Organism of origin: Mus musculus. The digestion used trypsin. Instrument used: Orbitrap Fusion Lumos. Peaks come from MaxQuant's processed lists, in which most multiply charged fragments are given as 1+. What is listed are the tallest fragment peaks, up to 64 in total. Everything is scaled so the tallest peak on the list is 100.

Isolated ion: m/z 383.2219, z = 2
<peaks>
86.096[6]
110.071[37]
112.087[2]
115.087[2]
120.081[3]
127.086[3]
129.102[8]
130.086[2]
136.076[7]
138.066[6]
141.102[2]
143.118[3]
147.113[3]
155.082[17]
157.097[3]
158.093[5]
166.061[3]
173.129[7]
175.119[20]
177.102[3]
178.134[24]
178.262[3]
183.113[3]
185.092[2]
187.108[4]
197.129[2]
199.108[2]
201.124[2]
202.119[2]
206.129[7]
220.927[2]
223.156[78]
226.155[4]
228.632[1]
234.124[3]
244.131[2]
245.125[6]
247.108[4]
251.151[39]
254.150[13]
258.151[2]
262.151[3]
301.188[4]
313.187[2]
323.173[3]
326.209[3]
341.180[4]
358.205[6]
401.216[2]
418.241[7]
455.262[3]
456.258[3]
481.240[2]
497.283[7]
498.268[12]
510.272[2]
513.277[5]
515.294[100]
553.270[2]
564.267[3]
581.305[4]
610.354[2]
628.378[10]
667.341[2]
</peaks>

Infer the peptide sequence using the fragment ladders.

With a charge of 2+, the precursor at m/z 383.2219 amounts to 764.429 Da as a neutral molecule.

y series read C-terminus first; origin at water plus a proton (19.018):
y1 175.119: +156.101 = R
y2 262.151: +87.032 = S
y ion 418.241: +156.090 = possibly R, or G + V
y ion 515.294: +97.053 = P
y ion 628.378: +113.084 = L/I
From the end of the y ladder to the whole peptide (MH+): 137.06 = H

Combined: HLP<156.090>SR. These steps give only the mass of each gap. Any L could be I.

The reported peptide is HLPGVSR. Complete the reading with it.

GV weighs 156.090, for the gap of 156.090.
Whole peptide: calculated 764.429 Da, measured 764.429.

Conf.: 99%
Fragment assignments: 86.096 -> Imm-L/I; 110.071 -> Imm-H; 112.087 -> Imm-R-NH3; 127.086 -> internal PG-CO; 129.102 -> internal GV-CO; 155.082 -> internal PG; 157.097 -> internal GV; 158.093 -> y1-NH3; 175.119 -> y1; 187.108 -> internal VS; 223.156 -> a2; 244.131 -> internal GVS; 245.125 -> y2-NH3; 251.151 -> b2; 254.150 -> internal PGV; 258.151 -> y5²⁺; 262.151 -> y2; 341.180 -> internal PGVS; 401.216 -> y4-NH3; 418.241 -> y4; 497.283 -> y5-H2O; 498.268 -> y5-NH3; 515.294 -> y5; 628.378 -> y6